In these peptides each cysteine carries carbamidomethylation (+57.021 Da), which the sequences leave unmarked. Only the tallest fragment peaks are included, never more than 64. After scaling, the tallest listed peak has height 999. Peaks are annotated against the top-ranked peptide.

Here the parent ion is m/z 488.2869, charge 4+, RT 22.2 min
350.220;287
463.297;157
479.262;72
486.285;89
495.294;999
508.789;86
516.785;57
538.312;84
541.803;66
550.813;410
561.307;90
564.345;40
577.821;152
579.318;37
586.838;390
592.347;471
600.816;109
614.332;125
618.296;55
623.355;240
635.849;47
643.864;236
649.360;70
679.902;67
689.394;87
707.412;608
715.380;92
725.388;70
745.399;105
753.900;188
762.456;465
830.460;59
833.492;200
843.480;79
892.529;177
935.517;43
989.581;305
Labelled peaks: {"y6": 707.412, "y8 +GK": 892.529, "y9 +P": 989.581, "y9++": 495.294, "y12++ +GAQ": 623.355, "y13++ +L": 679.902, "b3 +LHV": 350.220, "b5 +IE": 592.347, "b7 +LG": 762.456, "b8 +A": 833.492, "y9-H2O++": 486.285, "y10-NH3++": 550.813, "int(HVIE)": 479.262, "int(PSFTK)": 561.307, "int(PGKPSF)": 614.332}
Candidate peptides: {"LHVIELGAQPGKPSFTKK": "confident"}
Modifications: none
Calculated monoisotopic mass: 1949.1098 Da
Error: +4.4 ppm
Matched intensity: 67%
Bond coverage: 8 of 17
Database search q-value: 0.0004

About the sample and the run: The biological source of the sample is Arabidopsis thaliana. The sample: material: rosette leaf, StrepTactin affinity eluate. Enzyme used for proteolysis: trypsin. The experiment used Q Exactive as its mass spectrometer.